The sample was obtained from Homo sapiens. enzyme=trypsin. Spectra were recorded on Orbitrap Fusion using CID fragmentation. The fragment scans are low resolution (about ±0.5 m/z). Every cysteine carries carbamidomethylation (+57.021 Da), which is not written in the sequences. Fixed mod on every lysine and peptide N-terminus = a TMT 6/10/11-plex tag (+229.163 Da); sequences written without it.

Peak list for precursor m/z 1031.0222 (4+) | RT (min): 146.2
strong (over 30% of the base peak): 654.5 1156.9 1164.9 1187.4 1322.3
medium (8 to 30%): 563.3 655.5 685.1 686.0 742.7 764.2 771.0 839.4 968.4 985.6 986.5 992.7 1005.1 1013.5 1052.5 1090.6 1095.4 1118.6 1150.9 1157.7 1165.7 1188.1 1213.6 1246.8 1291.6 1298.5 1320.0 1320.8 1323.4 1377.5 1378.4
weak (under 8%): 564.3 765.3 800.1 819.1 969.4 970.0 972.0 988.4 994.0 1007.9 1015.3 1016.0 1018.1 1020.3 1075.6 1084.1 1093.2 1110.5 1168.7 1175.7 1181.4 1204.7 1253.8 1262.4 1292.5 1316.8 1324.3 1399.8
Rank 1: SMDFEEAERSEPTQALELTEDDIKEDGIVPLR
Estimated confidence: confident
PTMs: only the fixed ones | Bond coverage: 11 of 31 | Source protein: Thioredoxin-like protein 1 (TXNL1, O43396) | Species: Homo sapiens | Order not shown by the fragments: S1-D3, F4-E5, A7-E8, R9-E11, P12-E17, L18-E20, I23-D26, G27-I28, V29-R32
Peaks accounted for:
654.5: y6
742.7: y11 2+
800.1: y12 2+ +D
1291.6: y21 2+
985.6: y24 3+ +RSE
1187.4: y29 3+
563.3: b3 +SMD
839.4: b5 +FE
968.4: b6 +E
1168.7: b8 +AE
771.0: b11 2+ +RSE
1090.6: b17 2+
1262.4: b20 2+ +LTE
1320.0: b21 2+ +D
1377.5: b22 2+ +D
1156.9: b26 3+
1213.6: b28 3+ +GI
685.1: y10 2+ or y16-H2O 3+
564.3: b3 13C
655.5: y6 13C